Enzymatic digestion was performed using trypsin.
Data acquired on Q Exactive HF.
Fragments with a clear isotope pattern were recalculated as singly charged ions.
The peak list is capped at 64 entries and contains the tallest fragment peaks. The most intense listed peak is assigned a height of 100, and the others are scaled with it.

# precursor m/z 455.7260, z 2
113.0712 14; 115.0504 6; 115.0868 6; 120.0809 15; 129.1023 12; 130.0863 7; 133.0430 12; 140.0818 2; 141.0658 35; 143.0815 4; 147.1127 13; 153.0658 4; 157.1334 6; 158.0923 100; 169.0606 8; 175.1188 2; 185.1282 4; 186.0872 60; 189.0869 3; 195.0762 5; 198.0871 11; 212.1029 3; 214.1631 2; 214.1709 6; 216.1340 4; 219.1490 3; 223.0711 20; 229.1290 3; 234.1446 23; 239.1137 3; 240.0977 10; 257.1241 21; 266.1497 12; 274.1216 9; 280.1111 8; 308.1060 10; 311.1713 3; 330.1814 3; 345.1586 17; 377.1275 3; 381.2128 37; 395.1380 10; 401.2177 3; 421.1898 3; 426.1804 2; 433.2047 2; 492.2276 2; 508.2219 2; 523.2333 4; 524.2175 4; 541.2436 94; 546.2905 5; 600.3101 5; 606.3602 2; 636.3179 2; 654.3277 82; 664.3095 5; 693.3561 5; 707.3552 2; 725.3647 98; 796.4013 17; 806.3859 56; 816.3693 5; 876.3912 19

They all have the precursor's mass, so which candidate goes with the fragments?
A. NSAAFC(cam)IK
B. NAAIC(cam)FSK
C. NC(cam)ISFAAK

NAAIC(cam)FSK, option B. How many b and y ions does each candidate match? 2 for A, 9 for B and 2 for C.

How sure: confident, 99%
Peak assignments: a(2) at 158.09, y(6) at 725.36, y(4) at 541.24, y(5) at 654.33, b(2) at 186.09, y(3) at 381.21, y(2) at 234.14, b(3) at 257.12, y(7) at 796.40, int AIC(cam) at 345.16, imm. F at 120.08, y(1) at 147.11, y(1)-H2O at 129.10, imm. C(cam) at 133.04, int C(cam)F at 308.11, int C(cam)FS at 395.14, b(3)-NH3 at 240.10, int IC(cam) at 274.12, b(2)-NH3 at 169.06, int C(cam)F-CO at 280.11, y(1)-NH3 at 130.09, int AA-CO at 115.09, int AI-CO at 157.13, y(4)-NH3 at 524.22, y(2)-H2O at 216.13, y(4)-H2O at 523.23, int AI at 185.13, int AA at 143.08, b(3)-H2O at 239.11, int C(cam)FS-H2O at 377.13, int IC(cam)F at 421.19, a(3) at 229.13, y(6)-H2O at 707.36, int AIC(cam)F at 492.23, y(5)-H2O at 636.32, int IC(cam)FS at 508.22